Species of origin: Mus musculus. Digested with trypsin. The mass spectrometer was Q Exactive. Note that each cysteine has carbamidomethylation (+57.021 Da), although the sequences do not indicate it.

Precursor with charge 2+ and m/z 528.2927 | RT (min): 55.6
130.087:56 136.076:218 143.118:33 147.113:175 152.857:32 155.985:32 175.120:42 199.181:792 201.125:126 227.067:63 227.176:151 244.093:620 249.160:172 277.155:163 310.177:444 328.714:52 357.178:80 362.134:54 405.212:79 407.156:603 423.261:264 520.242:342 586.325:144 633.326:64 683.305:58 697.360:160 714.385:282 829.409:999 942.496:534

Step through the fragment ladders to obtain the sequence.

The 2+ precursor ion, m/z 528.2927, has neutral mass 1054.571 Da.

y ions in order from the C-terminus, measured from water plus a proton (19.018):
y1 147.113: +128.095 = K
y2 310.177: +163.064 = Y
y3 423.261: +113.084 = L/I
y4 586.325: +163.064 = Y
y5 714.385: +128.060 = Q
y6 829.409: +115.024 = D
y7 942.496: +113.087 = L/I
Going from the last y ion to the whole peptide (MH+): 113.08 = L/I

b ladder (N-terminus first), start = proton (1.007):
b2 227.176: +226.169 = maybe L/I + L/I
b? 633.326: +406.150 = unidentified residues
Last b -> MH+ - H2O (whole peptide): 404.24 = unidentified residues

Peptide matched to the spectrum: ILDQYLYK, computed mass 1054.570 Da. Telling L from I takes more than these masses.

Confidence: 99%
Peak labels: 829.409: y6, 199.181: a2, 244.093: internal DQ, 407.156: internal DQY, 942.496: y7, 310.177: y2, 520.242: internal LDQY, 714.385: y5, 423.261: y3, 136.076: Y immonium, 147.113: y1, 249.160: internal YL-CO, 277.155: internal YL, 697.360: y5-NH3, 227.176: b2, 586.325: y4, 357.178: internal LDQ, 405.212: internal QYL, 633.326: b5, 130.087: y1-NH3